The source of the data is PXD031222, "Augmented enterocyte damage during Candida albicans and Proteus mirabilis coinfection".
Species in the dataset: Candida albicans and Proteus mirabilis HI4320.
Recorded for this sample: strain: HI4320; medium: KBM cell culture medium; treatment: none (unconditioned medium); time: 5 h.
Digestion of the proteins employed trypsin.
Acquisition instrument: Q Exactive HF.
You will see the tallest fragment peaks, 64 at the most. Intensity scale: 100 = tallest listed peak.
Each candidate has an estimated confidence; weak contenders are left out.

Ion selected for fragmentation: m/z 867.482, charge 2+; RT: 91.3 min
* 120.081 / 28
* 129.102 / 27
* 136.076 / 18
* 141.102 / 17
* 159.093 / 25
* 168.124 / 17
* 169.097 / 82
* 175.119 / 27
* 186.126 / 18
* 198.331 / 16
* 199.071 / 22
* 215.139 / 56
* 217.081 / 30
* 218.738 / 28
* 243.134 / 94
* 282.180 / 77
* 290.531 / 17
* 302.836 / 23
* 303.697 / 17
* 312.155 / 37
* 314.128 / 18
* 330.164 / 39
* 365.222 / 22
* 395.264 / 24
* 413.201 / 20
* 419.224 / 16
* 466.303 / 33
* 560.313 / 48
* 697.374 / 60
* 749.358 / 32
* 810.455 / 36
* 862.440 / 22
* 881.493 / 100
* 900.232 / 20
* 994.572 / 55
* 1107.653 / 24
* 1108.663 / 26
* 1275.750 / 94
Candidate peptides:
#1 LESEPALIALHSQLGR (0.99)
Elemental formula: C76H128N22O24
Intensity explained: 72%
Bonds covered: 10 of 15
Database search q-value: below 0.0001
Protein match: Ribosomal RNA large subunit methyltransferase K/L (rlmL, B4EVC6)
Location: 316-331
Taxon: Proteus mirabilis
Precursor neutral mass: 1732.949 Da
Ions assigned: 881.49 [y8] | 1275.75 [y12] | 243.13 [b2] | 169.10 [int. PA] | 282.18 [int. PAL] | 697.37 [y6] | 215.14 [a2] | 994.57 [y9] | 560.31 [y5] | 330.16 [b3] | 312.16 [b3-18] | 810.46 [y7] | 466.30 [int. PALIA] | 217.08 [int. ES] | 175.12 [y1] | 1108.66 [y10 13C] | 1107.65 [y10] | 395.26 [int. PALI] | 199.07 [int. ES-18] | 141.10 [int. PA-28]